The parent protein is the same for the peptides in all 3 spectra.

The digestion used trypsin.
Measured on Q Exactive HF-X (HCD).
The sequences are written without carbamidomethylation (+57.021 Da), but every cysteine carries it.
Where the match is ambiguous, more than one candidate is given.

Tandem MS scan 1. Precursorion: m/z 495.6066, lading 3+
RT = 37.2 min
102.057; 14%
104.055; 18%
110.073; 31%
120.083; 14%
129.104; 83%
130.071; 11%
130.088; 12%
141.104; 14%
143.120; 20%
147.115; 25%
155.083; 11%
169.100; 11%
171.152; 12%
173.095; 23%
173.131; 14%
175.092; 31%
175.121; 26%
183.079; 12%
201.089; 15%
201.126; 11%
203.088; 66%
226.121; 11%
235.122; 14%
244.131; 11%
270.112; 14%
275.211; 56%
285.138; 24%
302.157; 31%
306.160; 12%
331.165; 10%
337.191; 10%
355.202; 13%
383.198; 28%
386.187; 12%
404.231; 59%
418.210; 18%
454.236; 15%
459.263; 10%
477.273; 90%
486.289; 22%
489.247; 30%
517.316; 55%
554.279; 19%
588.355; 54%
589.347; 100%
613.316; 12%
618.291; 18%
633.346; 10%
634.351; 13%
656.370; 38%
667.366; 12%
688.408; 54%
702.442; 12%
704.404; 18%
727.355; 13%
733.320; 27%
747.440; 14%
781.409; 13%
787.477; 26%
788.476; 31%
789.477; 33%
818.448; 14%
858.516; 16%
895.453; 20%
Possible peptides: {"APHFTLNNLSDKK": "99%"}
Peaks accounted for:
| m/z | ion |
|---|---|
| 110.073 | immonium H |
| 120.083 | immonium F |
| 129.104 | y1-18 |
| 130.088 | y1-17 |
| 141.104 | a2 |
| 147.115 | y1 |
| 169.100 | b2 |
| 275.211 | y2 |
| 306.160 | b3 |
| 331.165 | int. SDK |
| 386.187 | int. HFT |
| 459.263 | y4-18 |
| 477.273 | y4 |
| 554.279 | b5 |
| 667.366 | b6 |
| 704.404 | y6 |
| 781.409 | b7 |
| 818.448 | y7 |
| 895.453 | b8 |
Probably mixed in: KIDALDVDEAQDR/3 at m/z 496.59, with y1 175.121, y3 418.210, y4 489.247, y5 618.291, b6 656.370, y6 733.320

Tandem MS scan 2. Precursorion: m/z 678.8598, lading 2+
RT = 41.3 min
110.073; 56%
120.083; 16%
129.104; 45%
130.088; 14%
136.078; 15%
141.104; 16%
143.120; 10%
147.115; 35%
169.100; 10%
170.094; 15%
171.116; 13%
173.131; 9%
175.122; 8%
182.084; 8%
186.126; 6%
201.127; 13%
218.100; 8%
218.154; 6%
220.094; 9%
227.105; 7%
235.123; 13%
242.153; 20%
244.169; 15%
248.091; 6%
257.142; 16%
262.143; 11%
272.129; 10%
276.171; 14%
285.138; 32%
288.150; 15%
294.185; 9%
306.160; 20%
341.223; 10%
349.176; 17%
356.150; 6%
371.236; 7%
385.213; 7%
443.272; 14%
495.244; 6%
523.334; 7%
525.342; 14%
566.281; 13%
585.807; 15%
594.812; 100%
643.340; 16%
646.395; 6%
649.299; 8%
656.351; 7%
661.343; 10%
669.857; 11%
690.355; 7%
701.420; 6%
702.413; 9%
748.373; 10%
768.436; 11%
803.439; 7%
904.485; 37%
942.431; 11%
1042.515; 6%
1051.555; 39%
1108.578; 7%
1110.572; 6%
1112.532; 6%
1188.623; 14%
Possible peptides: {"APHFTLNNLSDK": "99%"}
Peaks accounted for:
| m/z | ion |
|---|---|
| 110.073 | immonium H |
| 120.083 | immonium F |
| 129.104 | y1-18 |
| 130.088 | y1-17 |
| 141.104 | a2 |
| 147.115 | y1 |
| 169.100 | b2 |
| 173.131 | int. LS-28 |
| 201.127 | int. LS |
| 235.123 | int. PH |
| 257.142 | int. HF-28 |
| 262.143 | y2 |
| 285.138 | int. HF |
| 288.150 | b3-18 |
| 306.160 | b3 |
| 349.176 | y3 |
| 585.807 | y10-18(2+) |
| 594.812 | y10(2+) |
| 643.340 | y11(2+) |
| 669.857 | precursor-18(2+) |
| 690.355 | y6 |
| 803.439 | y7 |
| 904.485 | y8 |
| 1051.555 | y9 |
| 1188.623 | y10 |

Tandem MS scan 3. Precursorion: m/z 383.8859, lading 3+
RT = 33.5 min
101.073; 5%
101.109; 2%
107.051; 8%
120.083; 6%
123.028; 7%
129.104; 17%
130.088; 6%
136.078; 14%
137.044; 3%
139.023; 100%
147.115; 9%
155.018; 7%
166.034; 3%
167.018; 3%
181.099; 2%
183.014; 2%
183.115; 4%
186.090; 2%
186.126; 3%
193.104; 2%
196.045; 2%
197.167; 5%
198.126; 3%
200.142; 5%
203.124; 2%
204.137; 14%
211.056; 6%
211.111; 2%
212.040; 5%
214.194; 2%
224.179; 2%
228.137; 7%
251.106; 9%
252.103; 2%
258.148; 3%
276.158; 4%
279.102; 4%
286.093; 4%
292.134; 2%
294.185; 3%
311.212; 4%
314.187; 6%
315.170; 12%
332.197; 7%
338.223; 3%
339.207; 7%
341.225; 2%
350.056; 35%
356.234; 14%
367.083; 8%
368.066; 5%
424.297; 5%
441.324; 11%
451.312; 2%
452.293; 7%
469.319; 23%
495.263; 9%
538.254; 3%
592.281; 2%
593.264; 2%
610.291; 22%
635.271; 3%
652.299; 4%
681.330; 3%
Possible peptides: {"KINLADYQGK": "99%"}
Peaks accounted for:
| m/z | ion |
|---|---|
| 101.073 | immonium Q |
| 101.109 | a1 |
| 129.104 | y1-18 |
| 130.088 | y1-17 |
| 136.078 | immonium Y |
| 147.115 | y1 |
| 186.126 | y2-18 |
| 204.137 | y2 |
| 214.194 | a2 |
| 224.179 | b2-18 |
| 314.187 | y3-18 |
| 315.170 | y3-17 |
| 332.197 | y3 |
| 338.223 | b3-18 |
| 339.207 | b3-17 |
| 341.225 | int. INL |
| 356.234 | b3 |
| 441.324 | a4 |
| 451.312 | b4-18 |
| 452.293 | b4-17 |
| 469.319 | b4 |
| 495.263 | y4 |
| 592.281 | y5-18 |
| 593.264 | y5-17 |
| 610.291 | y5 |
| 681.330 | y6 |

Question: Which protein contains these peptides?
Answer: Thiol peroxidase (tpx, A0AAW9K8T2, Carnobacterium maltaromaticum).

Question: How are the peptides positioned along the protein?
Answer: APHFTLNNLSDK (23-34), APHFTLNNLSDKK (23-35), KINLADYQGK (35-44).

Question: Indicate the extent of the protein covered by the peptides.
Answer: A total of 22 of 163 residues (13%).